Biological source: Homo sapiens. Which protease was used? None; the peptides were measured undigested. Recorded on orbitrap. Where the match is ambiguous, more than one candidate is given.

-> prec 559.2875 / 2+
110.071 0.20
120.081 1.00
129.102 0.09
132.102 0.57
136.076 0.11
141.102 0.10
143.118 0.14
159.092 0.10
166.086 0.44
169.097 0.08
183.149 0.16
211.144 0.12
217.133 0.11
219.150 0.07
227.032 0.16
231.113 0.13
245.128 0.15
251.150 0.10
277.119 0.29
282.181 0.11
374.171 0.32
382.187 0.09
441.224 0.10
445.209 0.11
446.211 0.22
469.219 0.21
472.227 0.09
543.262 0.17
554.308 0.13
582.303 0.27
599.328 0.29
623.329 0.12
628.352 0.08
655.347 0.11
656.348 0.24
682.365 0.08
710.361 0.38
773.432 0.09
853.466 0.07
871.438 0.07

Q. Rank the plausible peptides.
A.
#1 SPFHLQLEF: confident, 98%

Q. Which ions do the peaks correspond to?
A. 166.086 y1, 469.219 b4, 582.303 b5, 710.361 b6, 277.119 y2-H2O, 441.224 a4, 554.308 a5, 682.365 a6, 382.187 int PFH, 623.329 int PFHLQ, 110.071 imm(H), 120.081 imm(F)

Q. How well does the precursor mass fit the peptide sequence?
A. Calculated m/z 559.2875 implies an error of 0.0 ppm.

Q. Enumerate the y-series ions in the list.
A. y1.